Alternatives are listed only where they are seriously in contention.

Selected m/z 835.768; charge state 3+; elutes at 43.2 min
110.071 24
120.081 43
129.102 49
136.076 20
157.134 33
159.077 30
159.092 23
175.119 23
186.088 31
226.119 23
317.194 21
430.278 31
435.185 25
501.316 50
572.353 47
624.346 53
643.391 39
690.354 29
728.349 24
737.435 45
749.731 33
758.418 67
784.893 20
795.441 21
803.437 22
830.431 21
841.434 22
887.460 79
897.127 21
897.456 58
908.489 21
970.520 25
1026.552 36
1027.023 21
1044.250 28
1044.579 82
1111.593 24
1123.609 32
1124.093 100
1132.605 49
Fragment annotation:
175.119: y1 +R
690.354: y6
803.437: y7 +I
159.077: b2 +SA
110.071: Imm-H
120.081: Imm-F
136.076: Imm-Y
Best candidate: SATPNSLFRHYLDSLIQQGTTR
Assignment confidence: 0.60
Measured neutral mass: 2504.282 Da

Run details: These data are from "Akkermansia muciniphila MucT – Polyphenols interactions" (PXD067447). This sample is of Akkermansia muciniphila ATCC BAA-835 origin. Experimental condition: strain: MucT (ATCC BAA-835); material: cells; medium: basal medium; treatment: vehicle control; time: 12 h. Digestion was done with trypsin. Setup: Orbitrap Exploris 480, HCD.